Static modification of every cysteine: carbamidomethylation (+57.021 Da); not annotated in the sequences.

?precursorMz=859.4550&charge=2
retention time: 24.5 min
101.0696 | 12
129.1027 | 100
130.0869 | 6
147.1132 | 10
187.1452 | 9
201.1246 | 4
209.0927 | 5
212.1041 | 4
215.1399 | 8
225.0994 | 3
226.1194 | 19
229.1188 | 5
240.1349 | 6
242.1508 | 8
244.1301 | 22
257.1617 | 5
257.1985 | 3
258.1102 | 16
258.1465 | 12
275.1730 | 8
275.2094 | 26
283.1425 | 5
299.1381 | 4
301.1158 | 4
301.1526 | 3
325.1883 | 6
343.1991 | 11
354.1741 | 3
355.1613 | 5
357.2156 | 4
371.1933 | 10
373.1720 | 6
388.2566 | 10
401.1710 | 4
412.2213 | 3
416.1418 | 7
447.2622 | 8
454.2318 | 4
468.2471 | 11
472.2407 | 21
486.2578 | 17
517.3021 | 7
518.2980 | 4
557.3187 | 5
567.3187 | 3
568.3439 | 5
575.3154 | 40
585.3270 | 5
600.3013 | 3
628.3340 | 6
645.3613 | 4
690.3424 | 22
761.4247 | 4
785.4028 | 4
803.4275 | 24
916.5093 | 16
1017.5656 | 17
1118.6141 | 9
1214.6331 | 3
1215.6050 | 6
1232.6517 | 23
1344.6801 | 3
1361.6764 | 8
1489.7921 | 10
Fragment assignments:
m/z 147.11: y1+
m/z 275.21: y2+
m/z 447.26: y4+
m/z 518.30: y5+
m/z 575.32: y6+
m/z 690.34: y7+
m/z 803.43: y8+
m/z 916.51: y9+
m/z 1017.57: y10+
m/z 1118.61: y11+
m/z 1232.65: y12+
m/z 1361.68: y13+
m/z 1489.79: y14+
m/z 229.12: b2+
m/z 357.22: b3+
m/z 486.26: b4+
m/z 600.30: b5+
m/z 129.10: y1-H2O+
m/z 130.09: y1-NH3+
m/z 257.20: y2-H2O+
m/z 1214.63: y12-H2O+
m/z 1344.68: y13-NH3+
m/z 468.25: b4-H2O+
m/z 201.12: a2+
m/z 187.15: int(TI-CO)
m/z 215.14: int(TI)
m/z 240.13: int(KE-H2O)
m/z 244.13: int(DK)
m/z 258.15: int(KE)
m/z 301.12: int(DGAG)
m/z 301.15: int(GDK)
m/z 355.16: int(DKE-H2O)
m/z 373.17: int(DKE)
Peptide candidates:
1. IDKENTTIIDGAGDKK (prob. 0.99)
Modified residues: none
Molecular formula: C72H124N20O28
Calculated monoisotopic mass: 1716.8894 Da
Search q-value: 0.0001

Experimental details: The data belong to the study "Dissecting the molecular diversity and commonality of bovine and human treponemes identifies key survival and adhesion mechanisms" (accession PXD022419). Experimental condition: organism: Treponema sp. T19; material: cell pellet. Proteins were subjected to digestion with trypsin. Mass spectrometer: Q Exactive.